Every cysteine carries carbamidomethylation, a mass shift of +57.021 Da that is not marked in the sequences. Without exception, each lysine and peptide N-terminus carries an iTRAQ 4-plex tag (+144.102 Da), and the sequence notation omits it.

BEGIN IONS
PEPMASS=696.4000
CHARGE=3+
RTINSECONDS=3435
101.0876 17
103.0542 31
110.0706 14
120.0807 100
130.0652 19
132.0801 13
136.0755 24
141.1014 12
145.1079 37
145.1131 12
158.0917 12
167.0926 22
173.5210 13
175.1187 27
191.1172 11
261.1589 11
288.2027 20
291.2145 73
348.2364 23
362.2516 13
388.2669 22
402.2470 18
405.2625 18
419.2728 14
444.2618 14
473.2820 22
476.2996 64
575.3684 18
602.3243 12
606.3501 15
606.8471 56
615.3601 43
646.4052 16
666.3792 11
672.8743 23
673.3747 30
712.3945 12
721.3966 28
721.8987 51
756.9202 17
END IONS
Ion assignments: y(1) at 175.1187, y(2) at 288.2027, y(4) at 473.2820, y(5) at 602.3243, y(9)^2+ at 615.3601, y(10)^2+ at 672.8743, y(11)^2+ at 721.3966, y(12)^2+ at 756.9202, b(2) at 405.2625, b(3) at 476.2996, b(4) at 575.3684, b(5) at 646.4052, y(1)-NH3 at 158.0917, y(9)-H2O^2+ at 606.3501, y(9)-NH3^2+ at 606.8471, y(11)-H2O^2+ at 712.3945, internal KE at 402.2470, imm(F) at 120.0807, tag ion at 145.1079, y(10)^2+ iso1 at 673.3747
Peptide candidates:
- LFAVAPN(+0.98)QNLKEQGLR, 0.80
- LFAVAPNQN(+0.98)LKEQGLR, 0.10
- LFAVAPNQ(+0.98)NLKEQGLR, 0.05
The fragments leave the site open.
Source protein: Collagen alpha-2(VI) chain (COL6A2, P12110); Position in protein: 187-202; Taxon: Homo sapiens

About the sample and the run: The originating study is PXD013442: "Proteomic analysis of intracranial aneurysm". Sample species: Homo sapiens. Recorded for this sample: material: brain vessel tissue; groups in itraq mix: control and three intracranial aneurysm subgroups (pooled). The proteins had been digested by trypsin. MS instrument: LTQ Orbitrap | fragmentation: HCD.